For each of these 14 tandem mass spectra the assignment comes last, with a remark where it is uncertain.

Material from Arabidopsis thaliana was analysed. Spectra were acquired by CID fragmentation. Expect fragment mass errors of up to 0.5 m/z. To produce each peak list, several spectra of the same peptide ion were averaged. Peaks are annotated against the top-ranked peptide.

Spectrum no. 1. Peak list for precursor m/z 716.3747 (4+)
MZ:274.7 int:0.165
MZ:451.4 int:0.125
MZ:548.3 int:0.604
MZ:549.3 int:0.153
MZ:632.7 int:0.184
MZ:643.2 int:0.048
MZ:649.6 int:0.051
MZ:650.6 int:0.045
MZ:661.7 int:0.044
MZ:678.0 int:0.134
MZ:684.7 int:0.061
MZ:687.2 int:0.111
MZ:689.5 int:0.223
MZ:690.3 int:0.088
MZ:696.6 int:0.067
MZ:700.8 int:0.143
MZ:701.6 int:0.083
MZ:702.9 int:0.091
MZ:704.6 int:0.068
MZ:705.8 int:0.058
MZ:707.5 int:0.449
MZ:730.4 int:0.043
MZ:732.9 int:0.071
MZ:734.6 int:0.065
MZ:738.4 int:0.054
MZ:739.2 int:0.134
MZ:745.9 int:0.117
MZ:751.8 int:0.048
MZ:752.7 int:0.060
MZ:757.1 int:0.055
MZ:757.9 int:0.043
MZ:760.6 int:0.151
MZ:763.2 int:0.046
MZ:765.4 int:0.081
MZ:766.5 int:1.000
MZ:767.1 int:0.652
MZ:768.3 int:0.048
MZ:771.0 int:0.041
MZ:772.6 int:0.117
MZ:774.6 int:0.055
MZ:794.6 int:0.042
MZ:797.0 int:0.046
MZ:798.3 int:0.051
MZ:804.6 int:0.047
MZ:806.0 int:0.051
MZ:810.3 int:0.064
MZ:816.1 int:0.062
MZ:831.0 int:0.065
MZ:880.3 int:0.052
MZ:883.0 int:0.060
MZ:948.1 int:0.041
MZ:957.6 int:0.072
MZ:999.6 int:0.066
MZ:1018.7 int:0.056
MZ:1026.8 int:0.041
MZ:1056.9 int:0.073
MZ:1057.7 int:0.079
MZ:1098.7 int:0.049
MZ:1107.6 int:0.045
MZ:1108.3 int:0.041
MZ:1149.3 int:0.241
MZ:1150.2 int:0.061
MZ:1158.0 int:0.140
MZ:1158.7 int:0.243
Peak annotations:
y1	451.4
y2	548.3
y2(2+)	274.7
y10(2+)	687.2
b4	739.2
b5	810.3
b6	957.6
b9(2+)	689.5
b10(2+)	745.9
b12(2+)	831.0
b15(2+)	999.6
b16(2+)	1056.9
b17(2+)	1107.6
b18(2+)	1158.0
y10-H2O(2+)	678.0
b11-H2O(2+)	765.4
y2 M+1	549.3
Candidates, best first:
* (+304.21)-DVYGAFEQYLGLEHADTTPK(+304.21) [0.90]
Modified residues: an iTRAQ 8-plex tag on the N-terminus and an iTRAQ 8-plex tag on K20; Protein: Ubiquitin C-terminal hydrolase 12 (UBP12, Q9FPT1)

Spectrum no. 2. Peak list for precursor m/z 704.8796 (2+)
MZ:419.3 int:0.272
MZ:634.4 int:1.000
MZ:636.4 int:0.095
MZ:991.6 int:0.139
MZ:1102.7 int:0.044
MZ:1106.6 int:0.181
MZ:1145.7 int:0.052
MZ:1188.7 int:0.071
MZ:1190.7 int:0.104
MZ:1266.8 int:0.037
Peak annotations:
y6	634.4
b1	419.3
b8-H2O	1145.7
Candidates, best first:
* (+304.21)-NLQDAMSVAR [0.60]

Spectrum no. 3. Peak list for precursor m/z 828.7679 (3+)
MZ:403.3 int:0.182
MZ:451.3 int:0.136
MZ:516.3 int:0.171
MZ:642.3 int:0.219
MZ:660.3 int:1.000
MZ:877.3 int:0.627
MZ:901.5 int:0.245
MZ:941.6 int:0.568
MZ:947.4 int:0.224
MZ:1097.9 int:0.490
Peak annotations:
y3	403.3
y4	516.3
y6	660.3
y9	901.5
y9(2+)	451.3
b6	947.4
b13(2+)	877.3
b15(2+)	941.6
b18(2+)	1097.9
y6-H2O	642.3
Candidates, best first:
* (+304.21)-MNVGQIFEC(+57.02)SLGLAGSLLDR [0.90]
Modified residues: an iTRAQ 8-plex tag on the N-terminus and carbamidomethylation on C9; Protein: DNA-directed RNA polymerase subunit beta (rpoB, P50546)

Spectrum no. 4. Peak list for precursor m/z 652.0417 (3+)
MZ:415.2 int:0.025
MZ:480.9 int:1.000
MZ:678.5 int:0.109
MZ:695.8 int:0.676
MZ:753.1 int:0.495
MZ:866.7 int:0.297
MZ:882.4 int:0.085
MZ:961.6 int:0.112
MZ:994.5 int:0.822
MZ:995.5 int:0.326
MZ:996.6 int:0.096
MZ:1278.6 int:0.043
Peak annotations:
y6(2+)	480.9
b6	994.5
b10(2+)	695.8
b3-NH3	678.5
b6 M+1	995.5
Candidates, best first:
* (+304.21)-FDQEGLPADLIK(+304.21) [0.60]

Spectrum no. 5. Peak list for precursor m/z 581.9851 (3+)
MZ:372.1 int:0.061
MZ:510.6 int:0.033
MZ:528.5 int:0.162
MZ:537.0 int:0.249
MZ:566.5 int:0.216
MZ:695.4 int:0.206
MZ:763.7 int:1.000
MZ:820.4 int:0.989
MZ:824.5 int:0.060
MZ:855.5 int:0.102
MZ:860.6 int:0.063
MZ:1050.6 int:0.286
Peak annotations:
y6(2+)	528.5
b5	820.4
b7	1050.6
Candidates, best first:
* (+304.21)-VGDIMTEENK(+304.21) [0.90]
Modified residues: an iTRAQ 8-plex tag on the N-terminus and an iTRAQ 8-plex tag on K10; Protein: CBS domain-containing protein CBSX3, mitochondrial (CBSX3, Q9LEV3)

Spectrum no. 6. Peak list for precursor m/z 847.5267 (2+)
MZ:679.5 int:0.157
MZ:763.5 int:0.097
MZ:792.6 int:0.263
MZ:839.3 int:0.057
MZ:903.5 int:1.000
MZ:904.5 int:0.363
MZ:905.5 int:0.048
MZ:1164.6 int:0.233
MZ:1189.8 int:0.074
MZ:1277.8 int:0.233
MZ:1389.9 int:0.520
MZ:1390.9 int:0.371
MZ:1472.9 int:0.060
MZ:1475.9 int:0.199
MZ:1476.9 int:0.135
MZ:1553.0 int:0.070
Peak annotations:
y7	903.5
a4	763.5
y7 M+1	904.5
Candidates, best first:
* (+304.21)-LIFIGPPGSGK(+304.21) [0.60]

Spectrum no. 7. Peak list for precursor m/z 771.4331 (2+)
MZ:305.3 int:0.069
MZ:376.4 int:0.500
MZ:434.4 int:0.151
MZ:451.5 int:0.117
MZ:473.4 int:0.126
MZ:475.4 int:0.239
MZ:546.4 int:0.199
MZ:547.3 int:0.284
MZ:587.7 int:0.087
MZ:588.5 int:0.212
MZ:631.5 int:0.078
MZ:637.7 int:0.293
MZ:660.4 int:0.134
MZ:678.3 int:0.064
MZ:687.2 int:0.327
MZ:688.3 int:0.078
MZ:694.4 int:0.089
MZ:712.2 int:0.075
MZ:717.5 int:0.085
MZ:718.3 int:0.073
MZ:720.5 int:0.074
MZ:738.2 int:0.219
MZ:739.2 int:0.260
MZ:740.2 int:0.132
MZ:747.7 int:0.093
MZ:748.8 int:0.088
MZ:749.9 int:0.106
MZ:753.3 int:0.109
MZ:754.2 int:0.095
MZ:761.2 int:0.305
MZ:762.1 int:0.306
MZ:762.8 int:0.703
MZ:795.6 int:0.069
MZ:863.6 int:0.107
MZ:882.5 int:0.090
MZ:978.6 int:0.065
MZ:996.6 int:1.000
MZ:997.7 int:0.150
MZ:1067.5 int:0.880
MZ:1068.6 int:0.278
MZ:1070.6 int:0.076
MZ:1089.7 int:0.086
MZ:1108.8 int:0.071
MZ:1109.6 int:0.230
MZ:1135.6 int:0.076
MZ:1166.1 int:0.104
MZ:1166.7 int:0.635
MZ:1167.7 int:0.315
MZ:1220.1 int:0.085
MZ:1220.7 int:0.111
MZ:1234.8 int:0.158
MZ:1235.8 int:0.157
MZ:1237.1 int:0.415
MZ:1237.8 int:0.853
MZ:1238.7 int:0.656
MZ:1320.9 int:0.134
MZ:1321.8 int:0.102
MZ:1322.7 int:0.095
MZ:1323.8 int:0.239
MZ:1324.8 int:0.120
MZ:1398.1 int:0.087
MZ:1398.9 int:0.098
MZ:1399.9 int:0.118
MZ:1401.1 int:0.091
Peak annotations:
y6	694.4
y7	795.6
y8	882.5
y9	996.6
y10	1067.5
y11	1166.7
b1	376.4
b2	475.4
b3	546.4
b4	660.4
b9-H2O	1089.7
precursor-H2O(2+)	762.8
y9 M+1	997.7
y10 M+1	1068.6
y11 M+1	1167.7
Candidates, best first:
* (+304.21)-AVANSTSATFLR [0.99]
Modified residues: an iTRAQ 8-plex tag on the N-terminus

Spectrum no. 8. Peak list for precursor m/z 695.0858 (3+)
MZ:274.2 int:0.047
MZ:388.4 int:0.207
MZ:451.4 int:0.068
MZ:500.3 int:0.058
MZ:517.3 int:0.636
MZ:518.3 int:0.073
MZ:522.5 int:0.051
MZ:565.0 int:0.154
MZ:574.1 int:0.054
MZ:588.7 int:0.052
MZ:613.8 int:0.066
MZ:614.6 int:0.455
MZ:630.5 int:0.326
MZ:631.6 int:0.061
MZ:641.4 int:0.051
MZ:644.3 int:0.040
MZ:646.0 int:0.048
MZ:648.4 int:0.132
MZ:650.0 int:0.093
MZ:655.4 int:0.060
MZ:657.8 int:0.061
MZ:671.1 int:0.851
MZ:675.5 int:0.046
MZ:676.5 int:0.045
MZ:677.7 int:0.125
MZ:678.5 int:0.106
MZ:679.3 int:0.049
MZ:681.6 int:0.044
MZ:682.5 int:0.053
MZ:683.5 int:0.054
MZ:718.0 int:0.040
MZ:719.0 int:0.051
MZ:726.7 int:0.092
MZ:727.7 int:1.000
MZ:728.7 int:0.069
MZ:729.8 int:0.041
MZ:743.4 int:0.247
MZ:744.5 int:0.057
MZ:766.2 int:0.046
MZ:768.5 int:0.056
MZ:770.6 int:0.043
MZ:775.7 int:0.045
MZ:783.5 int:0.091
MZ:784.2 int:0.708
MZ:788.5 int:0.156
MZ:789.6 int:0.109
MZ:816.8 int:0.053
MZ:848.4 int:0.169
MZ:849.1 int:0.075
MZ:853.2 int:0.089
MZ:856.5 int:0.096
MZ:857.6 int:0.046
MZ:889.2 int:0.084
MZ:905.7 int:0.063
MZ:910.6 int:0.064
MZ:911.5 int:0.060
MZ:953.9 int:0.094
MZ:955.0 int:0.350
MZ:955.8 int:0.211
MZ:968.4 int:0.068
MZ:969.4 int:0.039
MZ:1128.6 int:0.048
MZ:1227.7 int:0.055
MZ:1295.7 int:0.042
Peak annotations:
y2	274.2
y3	388.4
y4	517.3
y5	630.5
y6	743.4
y7	856.5
y12	1295.7
y12(2+)	648.4
b4	675.5
b5	788.5
b9	1128.6
b9(2+)	565.0
b10	1227.7
b10(2+)	614.6
b11(2+)	671.1
b12(2+)	727.7
b14(2+)	848.4
b15(2+)	905.7
b16(2+)	955.0
y4-NH3	500.3
b5-H2O	770.6
b13(2+) or y15(2+)	784.2
y4 M+1	518.3
y5 M+1	631.6
y6 M+1	744.5
Candidates, best first:
* (+304.21)-LVASLPEGGVLLLENVR [0.99]
Modified residues: an iTRAQ 8-plex tag on the N-terminus

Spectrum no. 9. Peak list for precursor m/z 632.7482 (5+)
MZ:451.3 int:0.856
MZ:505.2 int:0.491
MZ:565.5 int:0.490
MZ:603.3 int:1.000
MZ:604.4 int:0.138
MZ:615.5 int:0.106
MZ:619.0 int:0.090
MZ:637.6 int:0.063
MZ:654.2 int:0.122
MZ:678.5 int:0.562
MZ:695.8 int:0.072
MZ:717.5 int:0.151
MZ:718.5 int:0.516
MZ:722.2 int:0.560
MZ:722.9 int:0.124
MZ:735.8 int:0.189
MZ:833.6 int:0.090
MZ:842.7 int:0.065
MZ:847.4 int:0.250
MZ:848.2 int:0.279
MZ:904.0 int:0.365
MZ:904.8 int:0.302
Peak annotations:
y1	451.3
y4	718.5
y5	833.6
b14(3+)	565.5
b18(3+)	722.2
b15(3+) or y3-H2O	603.3
y14(2+) or b15(2+)	904.0
Candidates, best first:
* (+304.21)-LVAYHEAGHALVGALMPEYDPVAK(+304.21) [0.90]
Modified residues: an iTRAQ 8-plex tag on the N-terminus and an iTRAQ 8-plex tag on K24

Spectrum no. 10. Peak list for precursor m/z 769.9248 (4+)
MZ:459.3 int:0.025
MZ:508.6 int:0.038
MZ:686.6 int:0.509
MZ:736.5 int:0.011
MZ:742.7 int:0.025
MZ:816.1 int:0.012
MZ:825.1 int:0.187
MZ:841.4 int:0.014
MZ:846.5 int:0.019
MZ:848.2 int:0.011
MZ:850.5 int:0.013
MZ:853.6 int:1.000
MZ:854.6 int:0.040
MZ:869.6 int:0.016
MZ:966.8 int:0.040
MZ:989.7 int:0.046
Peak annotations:
y11(2+)	825.1
y12(2+)	853.6
y14(2+)	966.8
b6(2+)	459.3
b10(2+)	686.6
Candidates, best first:
* (+304.21)-NTVAQVVEILGDEYTAADYLK(+304.21)R [0.60]

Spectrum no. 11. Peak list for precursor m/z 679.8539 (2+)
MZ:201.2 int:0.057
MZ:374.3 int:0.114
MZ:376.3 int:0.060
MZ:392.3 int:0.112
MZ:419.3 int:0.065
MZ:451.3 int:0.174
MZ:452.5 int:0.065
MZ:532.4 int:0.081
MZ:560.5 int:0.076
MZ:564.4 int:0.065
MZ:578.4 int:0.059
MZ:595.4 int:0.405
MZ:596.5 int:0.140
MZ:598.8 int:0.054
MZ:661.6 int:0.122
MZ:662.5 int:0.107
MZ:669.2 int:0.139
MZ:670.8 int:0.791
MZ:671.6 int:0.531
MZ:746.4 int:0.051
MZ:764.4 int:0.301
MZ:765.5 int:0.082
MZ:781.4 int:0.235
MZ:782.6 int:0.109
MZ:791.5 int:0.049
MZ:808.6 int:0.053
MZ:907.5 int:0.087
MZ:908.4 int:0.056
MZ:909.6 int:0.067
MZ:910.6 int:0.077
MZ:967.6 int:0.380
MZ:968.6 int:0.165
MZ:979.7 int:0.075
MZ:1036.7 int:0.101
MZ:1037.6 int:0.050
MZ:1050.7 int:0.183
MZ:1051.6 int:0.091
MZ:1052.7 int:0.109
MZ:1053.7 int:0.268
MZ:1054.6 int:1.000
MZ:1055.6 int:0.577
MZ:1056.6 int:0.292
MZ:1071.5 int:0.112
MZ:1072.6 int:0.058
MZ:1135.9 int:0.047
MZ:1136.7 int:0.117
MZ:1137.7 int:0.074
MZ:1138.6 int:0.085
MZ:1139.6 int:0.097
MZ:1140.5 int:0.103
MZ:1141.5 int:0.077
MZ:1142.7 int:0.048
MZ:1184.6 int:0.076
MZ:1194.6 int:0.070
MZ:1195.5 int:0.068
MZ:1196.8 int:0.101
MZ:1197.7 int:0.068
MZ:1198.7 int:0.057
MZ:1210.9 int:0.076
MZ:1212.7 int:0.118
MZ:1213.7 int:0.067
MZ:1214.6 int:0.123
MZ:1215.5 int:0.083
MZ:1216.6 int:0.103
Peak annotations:
y3	451.3
y5	595.4
y7	781.4
y8	967.6
b1	392.3
b4	764.4
b7	1071.5
b8	1184.6
b2-H2O	560.5
b4-H2O	746.4
precursor-H2O(2+)	670.8
y3 M+1	452.5
y5 M+1	596.5
b4 M+1	765.5
y7 M+1	782.6
y8 M+1	968.6
b7 M+1	1072.6
Candidates, best first:
* (+304.21)-SWGESGYLR [0.99]
Modified residues: an iTRAQ 8-plex tag on the N-terminus; Protein: Cysteine proteinase RD21A (RD21A, P43297)

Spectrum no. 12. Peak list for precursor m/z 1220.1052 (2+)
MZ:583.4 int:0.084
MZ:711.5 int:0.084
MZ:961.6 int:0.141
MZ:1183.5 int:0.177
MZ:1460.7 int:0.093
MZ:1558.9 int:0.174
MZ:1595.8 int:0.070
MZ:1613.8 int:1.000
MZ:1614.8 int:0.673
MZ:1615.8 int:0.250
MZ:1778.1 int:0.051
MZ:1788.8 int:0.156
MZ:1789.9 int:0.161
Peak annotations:
y11	1613.8
b2	583.4
b3	711.5
b7	1183.5
b10	1558.9
b12	1788.8
y11-H2O	1595.8
y11 M+1	1614.8
b12 M+1	1789.9
Candidates, best first:
* (+304.21)-FMQDPMEIYVDDEAK(+304.21) [0.90]
Modified residues: an iTRAQ 8-plex tag on the N-terminus and an iTRAQ 8-plex tag on K15

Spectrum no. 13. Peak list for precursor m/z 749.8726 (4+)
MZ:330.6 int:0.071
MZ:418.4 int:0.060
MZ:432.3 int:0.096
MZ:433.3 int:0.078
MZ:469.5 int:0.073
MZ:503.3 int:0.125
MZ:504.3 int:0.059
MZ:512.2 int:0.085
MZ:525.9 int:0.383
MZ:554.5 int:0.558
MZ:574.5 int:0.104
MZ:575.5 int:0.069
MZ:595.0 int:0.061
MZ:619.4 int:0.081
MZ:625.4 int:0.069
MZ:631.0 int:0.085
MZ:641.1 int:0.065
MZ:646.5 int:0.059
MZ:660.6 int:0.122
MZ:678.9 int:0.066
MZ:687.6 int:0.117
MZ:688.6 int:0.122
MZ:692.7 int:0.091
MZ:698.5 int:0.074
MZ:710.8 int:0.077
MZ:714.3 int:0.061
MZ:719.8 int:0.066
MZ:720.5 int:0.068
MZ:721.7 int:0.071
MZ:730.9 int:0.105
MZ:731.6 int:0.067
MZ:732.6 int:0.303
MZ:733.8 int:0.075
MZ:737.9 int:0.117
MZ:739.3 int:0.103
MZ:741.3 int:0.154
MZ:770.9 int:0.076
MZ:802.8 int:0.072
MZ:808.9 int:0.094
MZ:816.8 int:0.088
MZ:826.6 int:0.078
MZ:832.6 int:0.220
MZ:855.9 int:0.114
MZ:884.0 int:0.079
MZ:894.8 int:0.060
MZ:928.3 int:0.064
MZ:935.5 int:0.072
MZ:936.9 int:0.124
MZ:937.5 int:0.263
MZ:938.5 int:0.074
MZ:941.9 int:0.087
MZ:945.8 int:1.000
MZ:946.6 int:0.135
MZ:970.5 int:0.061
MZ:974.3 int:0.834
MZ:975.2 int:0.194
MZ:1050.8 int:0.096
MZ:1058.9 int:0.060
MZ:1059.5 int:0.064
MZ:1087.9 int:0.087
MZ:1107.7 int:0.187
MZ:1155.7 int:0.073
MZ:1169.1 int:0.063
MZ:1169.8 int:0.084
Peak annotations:
y4	432.3
y5	503.3
y6	574.5
y7	687.6
y14(2+)	739.3
y18(2+)	945.8
y19(2+)	974.3
y22(2+)	1087.9
y23(2+)	1169.1
b3	660.6
b6	937.5
b7	1050.8
b7(2+)	525.9
b8	1107.7
b8(2+)	554.5
b19(2+)	1155.7
b6 M+1	938.5
Candidates, best first:
* (+304.21)-NQIYGGLGPTDVC(+57.02)TSANQELAADAAR [0.90]
Modified residues: an iTRAQ 8-plex tag on the N-terminus and carbamidomethylation on C13; Protein: Beta-D-xylosidase 4 (BXL4, Q9FLG1)

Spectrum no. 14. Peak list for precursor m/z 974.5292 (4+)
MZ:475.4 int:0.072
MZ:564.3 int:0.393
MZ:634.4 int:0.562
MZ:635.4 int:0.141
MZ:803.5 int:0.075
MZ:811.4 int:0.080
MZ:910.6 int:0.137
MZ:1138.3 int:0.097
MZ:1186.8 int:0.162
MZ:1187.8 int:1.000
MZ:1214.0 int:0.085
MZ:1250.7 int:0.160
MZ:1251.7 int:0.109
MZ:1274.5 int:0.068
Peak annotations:
y5	634.4
y10	1250.7
b2	475.4
b17(2+)	1138.3
y5 M+1	635.4
y10 M+1	1251.7
Candidates, best first:
* (+304.21)-VAPSLAAGC(+57.02)TAILK(+304.21)PSELASVTC(+57.02)LELADIC(+57.02)R [0.60]